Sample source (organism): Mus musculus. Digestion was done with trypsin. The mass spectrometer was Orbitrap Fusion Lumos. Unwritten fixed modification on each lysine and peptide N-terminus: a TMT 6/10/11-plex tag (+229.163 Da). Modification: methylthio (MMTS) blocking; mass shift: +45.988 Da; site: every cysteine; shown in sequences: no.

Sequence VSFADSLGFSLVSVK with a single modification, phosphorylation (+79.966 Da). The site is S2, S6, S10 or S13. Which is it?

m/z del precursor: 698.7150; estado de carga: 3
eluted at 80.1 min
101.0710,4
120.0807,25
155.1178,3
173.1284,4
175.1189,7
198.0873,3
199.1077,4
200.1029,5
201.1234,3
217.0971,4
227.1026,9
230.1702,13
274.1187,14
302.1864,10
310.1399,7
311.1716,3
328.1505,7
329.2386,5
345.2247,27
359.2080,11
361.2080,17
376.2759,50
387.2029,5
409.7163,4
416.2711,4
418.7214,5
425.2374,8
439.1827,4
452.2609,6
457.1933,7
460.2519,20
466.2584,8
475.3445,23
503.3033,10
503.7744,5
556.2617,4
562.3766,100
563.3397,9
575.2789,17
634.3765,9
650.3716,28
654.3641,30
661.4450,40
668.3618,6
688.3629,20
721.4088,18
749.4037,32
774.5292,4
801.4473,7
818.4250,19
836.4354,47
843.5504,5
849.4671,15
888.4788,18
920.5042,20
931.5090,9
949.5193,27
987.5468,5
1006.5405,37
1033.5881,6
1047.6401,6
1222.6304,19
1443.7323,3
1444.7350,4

It is S10, and not S13, that fits y3 at 562.3766, y4 at 661.4450 and y5 at 774.5292. Supporting ion data: b6 at 836.4354, b7 at 949.5193 and b8 at 1006.5405. Fit: S10, not S6. Supporting ion data: b5 at 749.4037, b6 at 836.4354 and b8 at 1006.5405. Fit: S10, not S2. The answer is S10, corresponding to VSFADSLGFS(+79.97)LVSVK.

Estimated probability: 99%
Ion assignments: 376.28 y1 | 475.34 y2 | 562.38 y3 | 661.45 y4 | 774.53 y5 | 329.24 b1 | 416.27 b2 | 563.34 b3 | 634.38 b4 | 749.40 b5 | 836.44 b6 | 949.52 b7 | 1006.54 b8 | 843.55 y6-H3PO4 | 1047.64 y8-H3PO4 | 1443.73 y11-NH3 | 818.43 b6-H2O | 931.51 b7-H2O | 1222.63 b10-H3PO4 | 721.41 a5 | 173.13 internal SL-CO | 201.12 internal SL | 120.08 immonium F | 230.17 cleaved tag | 1444.74 y11-NH3 isotope